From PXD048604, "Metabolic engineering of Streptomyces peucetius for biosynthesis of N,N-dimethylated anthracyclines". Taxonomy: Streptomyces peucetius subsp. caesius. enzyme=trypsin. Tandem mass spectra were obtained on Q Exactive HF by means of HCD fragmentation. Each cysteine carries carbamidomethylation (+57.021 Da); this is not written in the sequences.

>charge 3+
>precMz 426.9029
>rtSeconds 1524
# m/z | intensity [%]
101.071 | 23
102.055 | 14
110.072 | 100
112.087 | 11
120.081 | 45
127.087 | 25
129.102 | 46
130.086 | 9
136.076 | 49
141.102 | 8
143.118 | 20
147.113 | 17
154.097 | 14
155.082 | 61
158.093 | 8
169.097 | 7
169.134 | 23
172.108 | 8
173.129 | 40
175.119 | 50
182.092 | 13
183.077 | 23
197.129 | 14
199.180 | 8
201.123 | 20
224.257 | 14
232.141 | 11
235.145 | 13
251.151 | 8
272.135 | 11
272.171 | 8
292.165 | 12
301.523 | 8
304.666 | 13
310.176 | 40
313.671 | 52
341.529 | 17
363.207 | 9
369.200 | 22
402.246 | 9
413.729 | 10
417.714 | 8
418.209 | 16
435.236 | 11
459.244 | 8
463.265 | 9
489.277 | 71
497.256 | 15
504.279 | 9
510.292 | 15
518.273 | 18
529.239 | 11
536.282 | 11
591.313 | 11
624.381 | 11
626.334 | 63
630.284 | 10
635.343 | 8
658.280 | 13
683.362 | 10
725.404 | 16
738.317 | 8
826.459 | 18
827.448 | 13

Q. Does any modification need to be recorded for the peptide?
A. No, none.

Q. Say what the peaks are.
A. 175.119 (y1), 402.246 (y3), 489.277 (y4), 626.334 (y5), 313.671 (y5++), 725.404 (y6), 363.207 (y6++), 826.459 (y7), 413.729 (y7++), 463.265 (y8++), 341.529 (y9+++), 158.093 (y1-NH3), 272.135 (y2-NH3), 304.666 (y5-H2O++), 182.092 (b2-H2O), 183.077 (b2-NH3), 435.236 (b5-H2O), 536.282 (b6-H2O), 635.343 (b7-H2O), 101.071 (a1), 172.108 (a2), 127.087 (internal-GP-CO), 155.082 (internal-GP), 169.134 (internal-PV-CO), 173.129 (internal-VT-CO), 197.129 (internal-PV), 201.123 (internal-VT), 110.072 (imm. H), 112.087 (imm. R-NH3)

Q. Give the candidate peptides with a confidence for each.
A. QAGPVTVHSLNR
Probability correct: 99%